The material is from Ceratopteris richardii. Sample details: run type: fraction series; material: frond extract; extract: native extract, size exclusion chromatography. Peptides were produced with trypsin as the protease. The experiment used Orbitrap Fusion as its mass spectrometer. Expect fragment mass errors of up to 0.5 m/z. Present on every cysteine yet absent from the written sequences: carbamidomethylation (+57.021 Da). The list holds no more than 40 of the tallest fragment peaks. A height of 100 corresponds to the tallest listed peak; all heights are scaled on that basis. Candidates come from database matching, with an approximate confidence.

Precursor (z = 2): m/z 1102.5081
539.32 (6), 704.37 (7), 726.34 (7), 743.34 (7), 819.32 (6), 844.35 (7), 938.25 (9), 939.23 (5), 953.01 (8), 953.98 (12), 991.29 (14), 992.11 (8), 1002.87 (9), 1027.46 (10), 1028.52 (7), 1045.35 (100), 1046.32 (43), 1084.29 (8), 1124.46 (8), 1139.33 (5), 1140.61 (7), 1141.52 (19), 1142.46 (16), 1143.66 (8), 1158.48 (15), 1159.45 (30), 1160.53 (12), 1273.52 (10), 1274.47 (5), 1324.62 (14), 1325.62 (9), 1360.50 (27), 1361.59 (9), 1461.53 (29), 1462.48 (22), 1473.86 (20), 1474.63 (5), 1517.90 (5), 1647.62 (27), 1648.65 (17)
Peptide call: DNLTLWTSDLPEDGGEEQGK, 0.90
Explained intensity: 61%
Backbone bonds with an ion: 8 of 19
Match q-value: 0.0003
Protein: 14-3-3 domain-containing protein (KP509_31G032200, A0A8T2QWU1)
Observed mass: 2203.002 Da
Order taken from the database: D1-L5, P11-E12, G14-K20
Assignments:
- 539.32: b5-H2O
- 704.37: y7
- 726.34: b6-NH3
- 743.34: b6
- 819.32: y8
- 844.35: b7
- 1045.35: y10
- 1141.52: b10-H2O
- 1158.48: y11
- 1159.45: b10
- 1160.53: b10+i
- 1273.52: y12
- 1274.47: y12+i
- 1360.50: y13
- 1361.59: y13+i
- 1461.53: y14
- 1462.48: y14+i
- 1647.62: y15
- 1648.65: y15+i